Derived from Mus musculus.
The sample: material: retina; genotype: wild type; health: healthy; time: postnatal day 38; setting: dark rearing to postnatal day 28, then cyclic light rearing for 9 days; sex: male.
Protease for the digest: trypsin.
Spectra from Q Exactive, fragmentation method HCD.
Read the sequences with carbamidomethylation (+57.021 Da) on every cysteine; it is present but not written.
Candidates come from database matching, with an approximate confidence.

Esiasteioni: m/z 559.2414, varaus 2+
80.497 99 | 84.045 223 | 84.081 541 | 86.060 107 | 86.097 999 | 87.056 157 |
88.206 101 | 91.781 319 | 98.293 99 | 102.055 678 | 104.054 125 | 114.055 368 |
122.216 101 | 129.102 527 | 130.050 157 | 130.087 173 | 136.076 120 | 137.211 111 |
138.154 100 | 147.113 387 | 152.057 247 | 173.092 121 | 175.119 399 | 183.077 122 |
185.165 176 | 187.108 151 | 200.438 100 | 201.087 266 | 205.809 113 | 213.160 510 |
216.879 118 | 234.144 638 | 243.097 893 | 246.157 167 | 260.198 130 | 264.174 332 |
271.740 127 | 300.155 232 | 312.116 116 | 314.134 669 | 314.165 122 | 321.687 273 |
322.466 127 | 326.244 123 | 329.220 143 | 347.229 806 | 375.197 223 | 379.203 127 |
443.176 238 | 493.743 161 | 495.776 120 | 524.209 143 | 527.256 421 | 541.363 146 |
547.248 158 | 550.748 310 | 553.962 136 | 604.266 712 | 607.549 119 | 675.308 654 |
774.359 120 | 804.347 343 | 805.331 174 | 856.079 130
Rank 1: (ac)-AEAEAGGDEAR
Probability correct: 99%
Other candidates: none
Modified residues: acetylation on the N-terminus; Formula: C43H68N14O21; Calculated mass: 1116.4683 Da; Error: -0.1 ppm; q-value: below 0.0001; Protein match: Glycerol-3-phosphate phosphatase (Pgp, Q8CHP8); Location: 2-12; Observed mass: 1116.468 Da; Stretches of unproven order: G7-D8
Matched peaks: 84.045: Imm-E-H2O, 86.060: a_1, 102.055: Imm-E, 114.055: b_1, 175.119: y_1, 243.097: b_2, 246.157: y_2, 314.134: b_3, 375.197: y_3, 443.176: b_4, 547.248: y_5, 604.266: y_6, 675.308: y_7, 804.347: y_8